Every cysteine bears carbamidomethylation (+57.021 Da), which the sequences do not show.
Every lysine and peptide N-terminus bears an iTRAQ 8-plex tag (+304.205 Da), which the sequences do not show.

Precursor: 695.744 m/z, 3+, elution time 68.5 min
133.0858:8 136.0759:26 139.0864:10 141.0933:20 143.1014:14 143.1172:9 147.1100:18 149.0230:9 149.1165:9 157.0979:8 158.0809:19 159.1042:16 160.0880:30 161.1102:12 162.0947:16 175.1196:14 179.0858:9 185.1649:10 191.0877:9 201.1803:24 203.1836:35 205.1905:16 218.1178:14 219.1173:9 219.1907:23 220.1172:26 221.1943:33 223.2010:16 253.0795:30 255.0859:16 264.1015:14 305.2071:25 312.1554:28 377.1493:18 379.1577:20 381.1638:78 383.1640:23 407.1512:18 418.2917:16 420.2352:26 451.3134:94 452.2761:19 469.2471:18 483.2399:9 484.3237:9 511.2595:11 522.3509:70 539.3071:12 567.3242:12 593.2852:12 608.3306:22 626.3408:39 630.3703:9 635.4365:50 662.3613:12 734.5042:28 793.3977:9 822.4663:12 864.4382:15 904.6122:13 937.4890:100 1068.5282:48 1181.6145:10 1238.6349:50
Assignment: FSSPVDMLGIVLAK (prob. 0.99)
Mods: only the fixed ones | Molecular formula: C82[13C]14H161N21[15N]2O25S | Monoisotopic mass: 2084.2165 Da | Share of listed intensity explained: 41% | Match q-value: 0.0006
Ions assigned: 451.31: y1; 522.35: y2; 635.44: y3; 734.50: y4; 904.61: y6; 452.28: b1; 539.31: b2; 626.34: b3; 822.47: b5; 937.49: b6; 1068.53: b7; 1181.61: b8; 1238.63: b9; 608.33: b3-H2O; 312.16: int. PVD

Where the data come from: Species sampled: Sus scrofa domesticus. Sample conditions: run type: fraction series; strain: Duroc x Landrace x Large White crossbred; material: longissimus dorsi skeletal muscle; multiplexed diets: control (1.31% lysine), lysine deficiency (0.83% lysine), lysine rescue, pooled reference; fraction: 14. Enzyme used for proteolysis: trypsin. Run on Orbitrap Fusion, fragmented with HCD.